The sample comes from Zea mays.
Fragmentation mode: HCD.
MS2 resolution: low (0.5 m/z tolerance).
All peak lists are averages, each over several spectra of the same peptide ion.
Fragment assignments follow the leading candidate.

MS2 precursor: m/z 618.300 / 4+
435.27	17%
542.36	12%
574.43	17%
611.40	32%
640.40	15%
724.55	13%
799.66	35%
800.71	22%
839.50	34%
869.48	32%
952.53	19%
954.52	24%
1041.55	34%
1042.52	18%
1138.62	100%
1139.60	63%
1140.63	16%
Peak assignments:
435.27  a4
799.66  y14++
839.50  y7
954.52  y8
1041.55  y9
1042.52  y9 isotope
1138.62  y10
1139.60  y10 isotope
Interpretation: AYLDC[Carbamidomethyl]HLMVTKPSDYVEPFGK
Estimated probability: 90%
PTMs: carbamidomethylation on C5 | Elemental formula: C112H168N26O33S2 | Theoretical neutral mass: 2469.1709 Da | Explained intensity: 65% | Bonds covered: 5 of 20 | Order not fixed by the main ion series: A1-L7, M8-K11, Y15-K21